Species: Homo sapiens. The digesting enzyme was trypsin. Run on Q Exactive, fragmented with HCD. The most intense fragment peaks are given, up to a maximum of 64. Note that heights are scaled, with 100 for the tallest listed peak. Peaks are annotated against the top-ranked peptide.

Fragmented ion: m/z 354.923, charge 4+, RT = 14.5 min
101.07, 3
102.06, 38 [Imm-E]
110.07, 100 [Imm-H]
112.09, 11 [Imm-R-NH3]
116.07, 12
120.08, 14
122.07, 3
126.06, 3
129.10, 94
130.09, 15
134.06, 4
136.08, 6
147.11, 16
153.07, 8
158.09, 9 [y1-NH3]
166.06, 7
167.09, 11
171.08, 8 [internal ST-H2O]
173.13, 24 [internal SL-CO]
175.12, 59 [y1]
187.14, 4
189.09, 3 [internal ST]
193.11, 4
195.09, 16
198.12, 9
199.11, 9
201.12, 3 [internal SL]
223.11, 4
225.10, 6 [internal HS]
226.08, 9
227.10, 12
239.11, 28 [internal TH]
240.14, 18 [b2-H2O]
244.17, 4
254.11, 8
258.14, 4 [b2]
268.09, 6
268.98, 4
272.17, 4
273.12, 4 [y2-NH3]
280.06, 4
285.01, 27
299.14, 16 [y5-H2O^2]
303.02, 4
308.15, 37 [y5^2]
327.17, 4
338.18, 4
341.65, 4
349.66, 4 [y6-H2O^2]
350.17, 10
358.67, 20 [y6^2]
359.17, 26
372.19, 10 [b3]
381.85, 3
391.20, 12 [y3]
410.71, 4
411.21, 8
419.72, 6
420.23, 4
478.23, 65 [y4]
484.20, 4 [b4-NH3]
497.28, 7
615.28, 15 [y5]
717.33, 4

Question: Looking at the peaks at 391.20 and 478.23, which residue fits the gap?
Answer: The distance between the peaks is 87.03, which fits the residue mass of serine (S), 87.03.

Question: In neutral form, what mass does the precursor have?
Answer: That works out to 1415.663 Da: (m/z − 1.00728) × 4.

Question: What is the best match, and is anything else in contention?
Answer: KENESLTHSTDR (99%)